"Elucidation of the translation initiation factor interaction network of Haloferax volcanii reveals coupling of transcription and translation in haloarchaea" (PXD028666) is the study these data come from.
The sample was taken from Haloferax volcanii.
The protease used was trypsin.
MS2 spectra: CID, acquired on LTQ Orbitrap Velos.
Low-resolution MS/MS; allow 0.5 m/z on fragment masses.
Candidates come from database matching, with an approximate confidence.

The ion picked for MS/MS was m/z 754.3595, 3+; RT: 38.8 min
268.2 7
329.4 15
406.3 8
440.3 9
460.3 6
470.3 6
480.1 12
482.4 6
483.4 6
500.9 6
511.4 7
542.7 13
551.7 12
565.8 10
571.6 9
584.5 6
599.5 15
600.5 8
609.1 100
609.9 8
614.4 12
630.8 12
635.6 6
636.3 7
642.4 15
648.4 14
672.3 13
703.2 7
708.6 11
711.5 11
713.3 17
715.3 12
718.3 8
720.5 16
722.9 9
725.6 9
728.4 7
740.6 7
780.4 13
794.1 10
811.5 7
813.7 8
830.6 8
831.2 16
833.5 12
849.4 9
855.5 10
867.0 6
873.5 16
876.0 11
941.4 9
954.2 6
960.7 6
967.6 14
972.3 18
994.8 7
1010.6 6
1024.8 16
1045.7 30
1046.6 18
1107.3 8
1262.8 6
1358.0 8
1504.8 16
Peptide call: GRDASDRLETDTAQSFAHQR (confidence 90%)
Mods: none
Precursor error: -0.6 ppm
Explained intensity: 38%
Bond coverage: 8 of 19
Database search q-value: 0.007
From protein: HD domain-containing protein (FQA18_16335, A0A558G785)
Location: 185-204
Annotation: b3 at 329.4 | y3 at 440.3 | b5-NH3 at 470.3 | y4 at 511.4 | b10-H2O^2+ at 542.7 | b10^2+ at 551.7 | b11^2+ at 609.1 | y6-NH3 at 728.4 | b7-H2O at 740.6 | y14^2+ at 830.6 | y7-H2O at 855.5 | b16-H2O^2+ at 867.0 | y7 at 873.5 | b16^2+ at 876.0 | y18^2+ at 1024.8 | y9 at 1045.7 | y9 iso1 at 1046.6